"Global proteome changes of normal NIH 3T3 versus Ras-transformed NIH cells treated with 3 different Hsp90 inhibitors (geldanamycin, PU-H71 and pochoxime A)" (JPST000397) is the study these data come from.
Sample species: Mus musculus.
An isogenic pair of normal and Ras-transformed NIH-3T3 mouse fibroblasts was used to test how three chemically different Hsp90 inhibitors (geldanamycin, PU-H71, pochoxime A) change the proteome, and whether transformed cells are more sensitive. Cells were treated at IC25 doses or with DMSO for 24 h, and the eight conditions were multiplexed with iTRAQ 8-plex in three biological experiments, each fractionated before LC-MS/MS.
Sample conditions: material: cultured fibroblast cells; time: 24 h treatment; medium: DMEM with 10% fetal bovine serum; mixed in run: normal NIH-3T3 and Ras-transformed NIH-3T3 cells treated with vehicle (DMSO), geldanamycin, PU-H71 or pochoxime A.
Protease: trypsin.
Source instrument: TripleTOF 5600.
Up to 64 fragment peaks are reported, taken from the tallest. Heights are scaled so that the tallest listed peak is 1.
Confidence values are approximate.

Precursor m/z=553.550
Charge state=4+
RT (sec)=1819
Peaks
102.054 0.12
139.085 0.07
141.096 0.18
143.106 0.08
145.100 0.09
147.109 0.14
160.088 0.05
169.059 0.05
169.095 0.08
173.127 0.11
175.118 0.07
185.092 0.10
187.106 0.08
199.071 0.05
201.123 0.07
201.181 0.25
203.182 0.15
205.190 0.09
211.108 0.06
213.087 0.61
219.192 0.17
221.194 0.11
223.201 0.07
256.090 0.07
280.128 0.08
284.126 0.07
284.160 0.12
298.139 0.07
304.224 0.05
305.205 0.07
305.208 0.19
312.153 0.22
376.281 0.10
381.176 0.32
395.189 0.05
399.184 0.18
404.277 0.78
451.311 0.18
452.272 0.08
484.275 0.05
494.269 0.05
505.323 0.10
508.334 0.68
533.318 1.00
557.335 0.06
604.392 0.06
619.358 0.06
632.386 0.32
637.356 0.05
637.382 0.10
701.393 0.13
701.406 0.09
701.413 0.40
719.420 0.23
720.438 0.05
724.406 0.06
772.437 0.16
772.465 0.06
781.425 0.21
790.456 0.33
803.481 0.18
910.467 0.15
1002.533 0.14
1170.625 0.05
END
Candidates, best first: {"[iTRAQ8plex]-VEVSAPDVSIEGSEGK[iTRAQ8plex]": "99%"}
Intensity explained: 67%
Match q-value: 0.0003
Source protein: AHNAK nucleoprotein (Ahnak, E9Q616)
Organism: Mus musculus
Fragment matches:
y(1)+ +K[iTRAQ8plex] 451.311
y(2)+ +G 508.334
y(3)+ +E 637.382
y(4)+ +S 724.406
y(5)+ +G 781.425
y(6)+ +E 910.467
b(1)+ +[iTRAQ8plex]-V 404.277
b(2)+ +E 533.318
b(3)+ +V 632.386
b(4)+ +S 719.420
b(5)+ +A 790.456
b(7)+ +PD 1002.533
y(3)-H2O+ 619.358
b(4)-H2O+ 701.413
b(5)-H2O+ 772.437
b(9)-H2O+ 1170.625
a(1)+ 376.281
a(2)+ 505.323
a(3)+ 604.392
AP internal 169.095
SI-CO internal 173.127
PD-CO internal 185.092
VS internal 187.106
SI internal 201.123
PD internal 213.087
PDV internal 312.153
PDVS internal 399.184
immonium E 102.054
tag ion 305.208